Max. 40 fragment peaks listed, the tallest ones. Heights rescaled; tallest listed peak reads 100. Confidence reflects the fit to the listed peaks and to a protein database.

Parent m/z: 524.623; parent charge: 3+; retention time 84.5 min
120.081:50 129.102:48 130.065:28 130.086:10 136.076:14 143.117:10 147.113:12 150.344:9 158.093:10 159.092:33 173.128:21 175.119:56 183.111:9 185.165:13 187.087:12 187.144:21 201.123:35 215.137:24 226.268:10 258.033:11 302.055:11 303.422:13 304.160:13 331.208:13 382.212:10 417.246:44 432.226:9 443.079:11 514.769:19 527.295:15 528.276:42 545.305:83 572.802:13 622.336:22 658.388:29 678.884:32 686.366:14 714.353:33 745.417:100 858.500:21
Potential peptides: {"KAQEAWLSIQLER": "99%"}
Modifications: none | Molecular formula: C70H114N20O21 | Matched intensity: 55% | Cleavages seen: 8 of 12 | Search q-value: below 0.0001 | Organism: Bacillus atrophaeus | Stretches of unproven order: K1-A5
Identified fragments: 175.119 y1, 304.160 y2, 417.246 y3, 545.305 y4, 658.388 y5, 745.417 y6, 858.500 y7, 528.276 b5, 714.353 b6, 158.093 y1-NH3, 527.295 y4-H2O, 183.111 b2-NH3, 173.128 LS-CO internal, 201.123 LS internal, 159.092 Imm-W

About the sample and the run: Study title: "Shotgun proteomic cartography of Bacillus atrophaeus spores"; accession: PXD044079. The biological material was derived from Bacillus atrophaeus ATCC 9372. Sample conditions: strain: ATCC 9372; material: spores; extract: SDS-PAGE single band, trypsin digest. Digestion: trypsin. These spectra were measured on Q Exactive HF.